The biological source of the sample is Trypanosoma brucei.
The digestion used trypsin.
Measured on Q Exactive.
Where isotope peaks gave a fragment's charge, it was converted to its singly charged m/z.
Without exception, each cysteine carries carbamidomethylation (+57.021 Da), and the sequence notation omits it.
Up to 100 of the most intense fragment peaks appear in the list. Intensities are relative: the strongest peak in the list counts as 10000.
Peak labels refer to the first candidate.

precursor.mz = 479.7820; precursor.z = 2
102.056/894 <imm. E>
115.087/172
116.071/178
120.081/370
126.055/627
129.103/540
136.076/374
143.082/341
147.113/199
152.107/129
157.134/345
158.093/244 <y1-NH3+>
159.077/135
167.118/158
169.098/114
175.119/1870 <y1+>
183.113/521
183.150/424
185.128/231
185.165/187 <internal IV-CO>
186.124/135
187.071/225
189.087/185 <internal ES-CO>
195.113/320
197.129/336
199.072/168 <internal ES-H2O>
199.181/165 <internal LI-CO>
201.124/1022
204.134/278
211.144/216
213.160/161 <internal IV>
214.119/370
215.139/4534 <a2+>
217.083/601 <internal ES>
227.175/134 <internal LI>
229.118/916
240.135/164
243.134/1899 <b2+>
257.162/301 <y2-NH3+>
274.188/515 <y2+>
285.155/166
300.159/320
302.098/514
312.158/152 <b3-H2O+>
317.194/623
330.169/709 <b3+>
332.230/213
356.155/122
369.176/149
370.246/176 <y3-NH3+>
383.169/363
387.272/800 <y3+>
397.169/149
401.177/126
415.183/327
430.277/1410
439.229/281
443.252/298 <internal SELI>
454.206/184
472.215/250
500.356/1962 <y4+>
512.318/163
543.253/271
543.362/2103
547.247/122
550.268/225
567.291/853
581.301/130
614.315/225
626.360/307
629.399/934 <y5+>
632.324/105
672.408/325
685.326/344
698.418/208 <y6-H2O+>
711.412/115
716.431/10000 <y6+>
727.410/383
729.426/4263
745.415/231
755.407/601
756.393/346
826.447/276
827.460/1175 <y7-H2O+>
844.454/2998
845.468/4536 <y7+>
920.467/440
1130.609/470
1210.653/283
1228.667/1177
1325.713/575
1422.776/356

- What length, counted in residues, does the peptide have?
  The peptide has 8 residues.

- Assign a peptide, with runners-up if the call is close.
  LESELIVR
Estimated confidence: firm, 99%

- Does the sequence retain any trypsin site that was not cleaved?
  Zero.

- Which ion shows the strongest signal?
  It is y6+ at m/z 716.431: the last 6 residues (SELIVR), charge 1+.